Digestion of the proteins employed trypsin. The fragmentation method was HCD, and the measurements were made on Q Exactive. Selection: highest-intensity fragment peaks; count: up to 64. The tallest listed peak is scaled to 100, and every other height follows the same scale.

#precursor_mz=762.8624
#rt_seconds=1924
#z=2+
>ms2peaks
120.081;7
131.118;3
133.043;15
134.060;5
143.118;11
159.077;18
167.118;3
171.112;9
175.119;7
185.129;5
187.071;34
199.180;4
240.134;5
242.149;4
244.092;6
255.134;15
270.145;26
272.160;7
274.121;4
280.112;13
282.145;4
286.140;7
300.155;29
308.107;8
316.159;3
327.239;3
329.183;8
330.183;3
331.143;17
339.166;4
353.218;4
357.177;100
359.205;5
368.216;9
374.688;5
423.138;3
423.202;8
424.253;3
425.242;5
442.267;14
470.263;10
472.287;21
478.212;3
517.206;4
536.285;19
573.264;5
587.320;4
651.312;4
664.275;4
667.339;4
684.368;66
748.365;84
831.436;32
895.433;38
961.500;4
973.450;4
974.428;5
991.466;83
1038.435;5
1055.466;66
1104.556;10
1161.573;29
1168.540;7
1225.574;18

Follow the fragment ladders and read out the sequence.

For the precursor at m/z 762.8624 in charge state 2+, the neutral mass is 1523.710 Da.

In the y series, reading runs from the C-terminus and begins at water plus a proton (19.018):
y1 175.119: +156.101 = R
y3 423.202: +248.083 = perhaps M(+15.99) + T (order unknown)
y4 536.285: +113.083 = L/I
y5 651.312: +115.027 = D
y6 748.365: +97.053 = P
y7 895.433: +147.068 = F
y8 1055.466: +160.033 = C(+57.02)
y9 1168.540: +113.074 = L/I
y10 1225.574: +57.034 = G
Beyond the last y ion, up to the whole peptide (MH+): 299.14 = perhaps L/I + W (order unknown)

Stepping through the b ions from the N-terminus, beginning from a proton (1.007):
b? 187.071: +186.064 = perhaps W, or A + D, or E + G (order unknown)
b? 300.155: +113.084 = L/I
b? 357.177: +57.022 = G
b? 470.263: +113.086 = L/I

Result: <gap 186.064>LGLC(cam)FPDL<gap 248.083>R, incomplete where a mass is shown. L is written for L/I.

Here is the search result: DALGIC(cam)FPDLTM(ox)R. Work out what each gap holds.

- DA: calculated 186.064, observed 186.064
- TM(ox): calculated 248.083, observed 248.083
Peptide mass: 1523.711 Da (calculated).

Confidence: 99%
Explained peaks: imm(F) 120.081, imm(C(cam)) 133.043, int. LG-CO 143.118, a2 159.077, int. LG 171.112, y1 175.119, int. AL 185.129, b2 187.071, int. ALG 242.149, a3 272.160, int. IC(cam) 274.121, int. C(cam)F-CO 280.112, b3-H2O 282.145, b3 300.155, int. C(cam)F 308.107, a4 329.183, int. GIC(cam) 331.143, b4-H2O 339.166, b4 357.177, y3-CH4SO 359.205, y6++ 374.688, y3 423.202, a5 442.267, b5 470.263, y4-CH4SO 472.287, int. GIC(cam)F 478.212, y4 536.285, y5 651.312, y6-CH4SO 684.368, y6 748.365, y7-CH4SO 831.436, y7 895.433, y8-CH4SO 991.466, y8-NH3 1038.435, y8 1055.466, y9-CH4SO 1104.556, y10-CH4SO 1161.573, y9 1168.540, y10 1225.574